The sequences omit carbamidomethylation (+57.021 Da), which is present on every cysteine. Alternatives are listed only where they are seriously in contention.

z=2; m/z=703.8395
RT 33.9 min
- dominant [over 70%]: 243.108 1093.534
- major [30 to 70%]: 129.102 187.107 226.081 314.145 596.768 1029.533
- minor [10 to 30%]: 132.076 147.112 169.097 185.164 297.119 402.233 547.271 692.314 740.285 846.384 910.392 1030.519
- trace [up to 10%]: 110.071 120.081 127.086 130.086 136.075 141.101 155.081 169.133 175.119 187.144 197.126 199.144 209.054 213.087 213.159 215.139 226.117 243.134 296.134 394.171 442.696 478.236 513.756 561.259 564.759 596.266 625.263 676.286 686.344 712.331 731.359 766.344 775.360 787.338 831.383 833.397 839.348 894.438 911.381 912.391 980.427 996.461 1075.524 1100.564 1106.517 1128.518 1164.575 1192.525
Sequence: NQAPGGGIM[Oxidation]YPGTK
Confidence: probable
Could also be: none found
Mods: oxidation on M9
Molecular formula: C60H95N17O20S
Monoisotopic mass: 1405.6660 Da
Mass error: -1.1 ppm
Intensity explained: 53%
Bonds covered: 5 of 13
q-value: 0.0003
Assigned peaks: 127.086 -> int. PG-CO, 129.102 -> y1-H2O, 130.086 -> y1-NH3, 136.075 -> imm(Y), 141.101 -> int. AP-CO, 147.112 -> y1, 155.081 -> int. PG, 169.097 -> int. AP, 226.081 -> b2-NH3, 226.117 -> int. APG, 243.108 -> b2, 296.134 -> b3-H2O, 297.119 -> b3-NH3, 314.145 -> b3, 394.171 -> b4-NH3, 402.233 -> y4, 547.271 -> y11(2+), 712.331 -> y6, 1029.533 -> y11-CH4SO, 1075.524 -> y11-H2O, 1093.534 -> y11, 1100.564 -> y12-CH4SO, 1164.575 -> y12
Further peaks fit a co-eluting peptide: DVPATNCKDPVAVDDM[Oxidation]TSR (3+), giving 175.119 -> y1, 625.263 -> y5, 740.285 -> y6, 839.348 -> y7, 910.392 -> y8, 1106.517 -> y10

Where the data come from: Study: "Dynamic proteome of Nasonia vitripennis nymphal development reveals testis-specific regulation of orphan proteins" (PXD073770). The sample was obtained from Nasonia vitripennis. The digesting enzyme was trypsin. Instrument of acquisition: Q Exactive HF.